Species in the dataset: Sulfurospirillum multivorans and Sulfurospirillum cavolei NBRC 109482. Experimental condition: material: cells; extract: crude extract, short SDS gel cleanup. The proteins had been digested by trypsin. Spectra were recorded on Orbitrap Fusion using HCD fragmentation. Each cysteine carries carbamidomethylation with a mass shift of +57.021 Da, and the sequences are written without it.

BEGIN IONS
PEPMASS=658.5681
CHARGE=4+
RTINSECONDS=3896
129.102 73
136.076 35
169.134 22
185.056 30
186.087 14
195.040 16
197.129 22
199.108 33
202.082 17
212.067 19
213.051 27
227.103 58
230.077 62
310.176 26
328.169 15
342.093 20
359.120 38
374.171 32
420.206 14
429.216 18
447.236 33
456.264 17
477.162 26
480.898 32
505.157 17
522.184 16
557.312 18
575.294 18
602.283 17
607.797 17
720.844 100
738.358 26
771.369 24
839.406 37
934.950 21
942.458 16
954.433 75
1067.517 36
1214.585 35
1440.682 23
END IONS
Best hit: DNEYLKPVMTPEFLDTYQHYK
Confidence: 0.99
Other candidates: none in contention
PTMs: none
Theoretical neutral mass: 2630.2363 Da
Marked peaks:
mz,ion
310.176,y2
447.236,y3
575.294,y4
738.358,y5
839.406,y6
420.206,y6(2+)
954.433,y7
1067.517,y8
1214.585,y9
607.797,y9(2+)
1440.682,y11
720.844,y11(2+)
480.898,y11(3+)
771.369,y12(2+)
934.950,y15(2+)
230.077,b2
359.120,b3
522.184,b4
129.102,y1-18
212.067,b2-18
213.051,b2-17
342.093,b3-17
505.157,b4-17
942.458,b8-17
202.082,a2
169.134,int. PV-28
197.129,int. PV
199.108,int. TP
227.103,int. PE
328.169,int. PVM
374.171,int. PEF
429.216,int. PVMT
456.264,int. KPVM
602.283,int. PEFLD
136.076,imm. Y